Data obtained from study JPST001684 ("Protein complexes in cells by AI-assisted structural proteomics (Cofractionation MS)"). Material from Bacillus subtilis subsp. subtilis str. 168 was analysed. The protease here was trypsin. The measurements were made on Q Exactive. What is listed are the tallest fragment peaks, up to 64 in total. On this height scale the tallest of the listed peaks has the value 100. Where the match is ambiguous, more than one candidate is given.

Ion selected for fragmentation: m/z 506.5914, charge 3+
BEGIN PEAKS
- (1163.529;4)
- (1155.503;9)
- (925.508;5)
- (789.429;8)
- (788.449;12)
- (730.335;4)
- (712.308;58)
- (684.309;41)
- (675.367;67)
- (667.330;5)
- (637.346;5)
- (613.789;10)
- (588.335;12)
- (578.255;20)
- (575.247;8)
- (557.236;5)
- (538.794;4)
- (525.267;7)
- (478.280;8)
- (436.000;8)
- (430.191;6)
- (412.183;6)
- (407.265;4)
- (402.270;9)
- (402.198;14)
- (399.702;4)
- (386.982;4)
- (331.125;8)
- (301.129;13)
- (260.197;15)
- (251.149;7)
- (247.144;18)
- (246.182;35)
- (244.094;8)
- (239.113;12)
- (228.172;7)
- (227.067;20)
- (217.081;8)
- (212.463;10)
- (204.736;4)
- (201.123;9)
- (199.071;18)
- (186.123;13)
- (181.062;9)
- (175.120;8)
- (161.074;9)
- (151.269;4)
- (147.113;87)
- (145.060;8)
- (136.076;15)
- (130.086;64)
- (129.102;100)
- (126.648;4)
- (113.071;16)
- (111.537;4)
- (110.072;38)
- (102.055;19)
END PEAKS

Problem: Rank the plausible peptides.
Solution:
1. EDGKYHLSGEGVVK, 99%

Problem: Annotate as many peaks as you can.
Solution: y1 at 147.113 | y2 at 246.182 | y4 at 402.270 | y6 at 588.335 | y7 at 675.367 | y8 at 788.449 | y9 at 925.508 | y12++ at 637.346 | b4 at 430.191 | y1-H2O at 129.102 | y1-NH3 at 130.086 | y2-H2O at 228.172 | b2-H2O at 227.067 | b4-H2O at 412.183 | b5-H2O at 575.247 | b6-H2O at 712.308 | b11-H2O at 1155.503 | b11-H2O++ at 578.255 | a1 at 102.055 | a2 at 217.081 | a4 at 402.198 | internal SG at 145.060 | internal GK at 186.123 | internal LS at 201.123 | internal GEG at 244.094 | internal HL at 251.149 | internal YH at 301.129 | internal SGEG at 331.125 | Imm-H at 110.072 | Imm-Y at 136.076

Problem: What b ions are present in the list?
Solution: b4.